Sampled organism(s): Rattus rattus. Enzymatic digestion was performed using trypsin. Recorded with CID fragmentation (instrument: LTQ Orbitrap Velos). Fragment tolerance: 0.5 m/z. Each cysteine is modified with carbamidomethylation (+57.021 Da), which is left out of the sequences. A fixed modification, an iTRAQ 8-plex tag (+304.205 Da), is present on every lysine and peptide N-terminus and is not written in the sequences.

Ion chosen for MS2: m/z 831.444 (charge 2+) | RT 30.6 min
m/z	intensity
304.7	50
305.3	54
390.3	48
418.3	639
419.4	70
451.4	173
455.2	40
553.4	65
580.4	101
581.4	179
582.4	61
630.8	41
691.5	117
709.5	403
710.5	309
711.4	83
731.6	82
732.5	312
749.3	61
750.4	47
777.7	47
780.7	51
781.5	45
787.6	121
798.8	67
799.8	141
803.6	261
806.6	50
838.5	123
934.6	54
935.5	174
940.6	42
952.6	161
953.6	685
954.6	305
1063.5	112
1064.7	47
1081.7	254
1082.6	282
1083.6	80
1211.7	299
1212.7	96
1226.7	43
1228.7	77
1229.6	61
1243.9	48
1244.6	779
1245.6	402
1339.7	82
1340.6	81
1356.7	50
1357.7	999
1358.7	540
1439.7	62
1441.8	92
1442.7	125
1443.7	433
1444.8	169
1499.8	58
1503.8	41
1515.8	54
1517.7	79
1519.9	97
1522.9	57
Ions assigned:
451.4 y1 +K
580.4 y2 +E
709.5 y3 +E
952.6 y5 +QD
1081.7 y6 +E
1244.6 y7 +Y
418.3 b1 +I
581.4 b2 +Y
838.5 b4 +EQ
953.6 b5 +D
1082.6 b6 +E
1211.7 b7 +E
691.5 y3-18
806.6 y4-18
934.6 y5-18
1063.5 y6-18
1226.7 y7-18
390.3 a1
553.4 a2
935.5 b5-18 or y5-17
419.4 b1 isotope
582.4 b2 isotope
954.6 b5 isotope
1083.6 b6 isotope
1212.7 b7 isotope
1245.6 y7 isotope
Assignment: IYEQDEEK (99%)
Share of listed intensity explained: 53% | Backbone bonds with an ion: 7 of 7 | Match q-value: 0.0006